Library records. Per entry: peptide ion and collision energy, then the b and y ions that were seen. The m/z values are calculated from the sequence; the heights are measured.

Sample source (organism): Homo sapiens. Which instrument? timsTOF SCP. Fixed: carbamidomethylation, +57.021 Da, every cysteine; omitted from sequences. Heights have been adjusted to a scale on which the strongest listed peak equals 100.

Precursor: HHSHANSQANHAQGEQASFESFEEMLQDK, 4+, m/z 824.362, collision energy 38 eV
390.198|43 y3
503.282|60 y4
570.253|71 b5
611.266|71 b11^2+
634.323|60 y5
646.785|55 b12^2+
763.365|78 y6
803.846|100 b15^2+
867.876|84 b16^2+
892.408|64 y7
899.387|72 b8
903.394|49 b17^2+
937.909|64 y16^2+
1039.476|26 y8
1084.467|99 b10
1084.966|67 b20^2+
1126.509|52 y9
1128.482|47 b21^2+
1255.551|39 y10

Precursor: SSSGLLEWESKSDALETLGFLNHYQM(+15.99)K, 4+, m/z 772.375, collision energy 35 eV
294.148|55 y2
361.668|78 y5^2+
432.209|41 b5
545.293|72 b6
548.766|85 y8^2+
577.277|65 y9^2+
633.819|94 y10^2+
674.336|72 b7
684.342|66 y11^2+
703.825|72 b13^2+
722.329|57 y5
748.864|85 y12^2+
805.406|15 y13^2+
836.372|37 y6
941.954|64 y16^2+
949.456|46 y7
1406.643|100 b13

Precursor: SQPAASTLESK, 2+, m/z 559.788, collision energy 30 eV
234.145|77 y2
313.151|59 b3
363.187|72 y3
476.271|87 y4
542.257|80 b6
577.319|49 y5
664.351|42 y6
735.388|58 y7
806.425|67 y8
903.478|100 y9

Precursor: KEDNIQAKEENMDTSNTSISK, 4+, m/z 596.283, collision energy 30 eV
434.261|73 y4
476.733|98 y9^2+
487.215|100 b4
535.309|71 y5
593.291|97 b10^2+
599.274|82 y11^2+
600.299|85 b5
649.352|58 y6
650.312|78 b11^2+
728.357|42 b6
736.384|33 y7
773.346|8 b13^2+
799.394|30 b7
837.431|66 y8
952.458|57 y9

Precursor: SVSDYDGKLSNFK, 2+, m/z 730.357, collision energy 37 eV
294.181|77 y2
389.167|60 b4
495.256|100 y4
552.230|70 b5
608.340|33 y5
667.257|63 b6
736.435|85 y6
793.457|30 y7
908.484|51 y8
965.457|58 b9
1071.547|75 y9
1186.574|38 y10
1273.606|30 y11